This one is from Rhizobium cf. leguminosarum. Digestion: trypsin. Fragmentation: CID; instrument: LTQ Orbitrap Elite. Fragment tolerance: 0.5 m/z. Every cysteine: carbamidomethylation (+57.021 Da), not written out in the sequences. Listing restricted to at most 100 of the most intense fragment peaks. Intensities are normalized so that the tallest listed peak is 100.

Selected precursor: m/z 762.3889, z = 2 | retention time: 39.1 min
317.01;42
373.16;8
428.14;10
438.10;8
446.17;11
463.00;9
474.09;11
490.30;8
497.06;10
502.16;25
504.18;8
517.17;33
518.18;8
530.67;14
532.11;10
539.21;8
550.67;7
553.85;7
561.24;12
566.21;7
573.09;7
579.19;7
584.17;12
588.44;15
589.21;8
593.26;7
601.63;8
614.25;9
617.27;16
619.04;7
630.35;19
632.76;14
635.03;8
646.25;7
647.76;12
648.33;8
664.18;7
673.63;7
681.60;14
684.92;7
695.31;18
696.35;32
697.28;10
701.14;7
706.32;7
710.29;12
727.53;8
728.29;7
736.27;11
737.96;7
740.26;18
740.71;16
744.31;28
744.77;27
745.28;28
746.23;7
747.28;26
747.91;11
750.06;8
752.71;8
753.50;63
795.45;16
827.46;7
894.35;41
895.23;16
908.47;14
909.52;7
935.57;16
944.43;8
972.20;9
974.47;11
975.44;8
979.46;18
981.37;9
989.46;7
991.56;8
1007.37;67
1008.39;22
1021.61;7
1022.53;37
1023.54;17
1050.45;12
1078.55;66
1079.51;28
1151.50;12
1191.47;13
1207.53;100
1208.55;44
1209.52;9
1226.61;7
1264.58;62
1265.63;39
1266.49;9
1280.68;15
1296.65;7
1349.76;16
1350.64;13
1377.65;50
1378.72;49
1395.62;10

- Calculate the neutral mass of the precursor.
  From (m/z − 1.00728) × 2 we get 1522.763 Da.

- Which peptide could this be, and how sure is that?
  SREESGTFLAEGLK (secure)

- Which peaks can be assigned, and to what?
  1207.53	b11
1007.37	b9
1078.55	b10
753.50	precursor-H2O++
1264.58	b12
1377.65	b13
1378.72	b13 iso1
1208.55	b11 iso1
317.01	y3
894.35	b8
1265.63	b12 iso1
1022.53	y10
517.17	y5
1079.51	b10 iso1
747.28	b7
502.16	b4
1008.39	b9 iso1
630.35	y6
979.46	a9
1023.54	y10 iso1
935.57	y9
895.23	b8 iso1
1280.68	y12
1050.45	a10
561.24	a5
1151.50	y11
446.17	y4
518.18	y5 iso1
589.21	b5
373.16	b3
646.25	b6
989.46	b9-H2O

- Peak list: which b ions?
  b3, b4, b5, b6, b7, b8, b9, b10, b11, b12 and b13.

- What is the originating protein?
  RNA methyltransferase (A4U53_11050, A0A179C0N9, Rhizobium leguminosarum), residues 38 to 51 (shared; other genes: 19).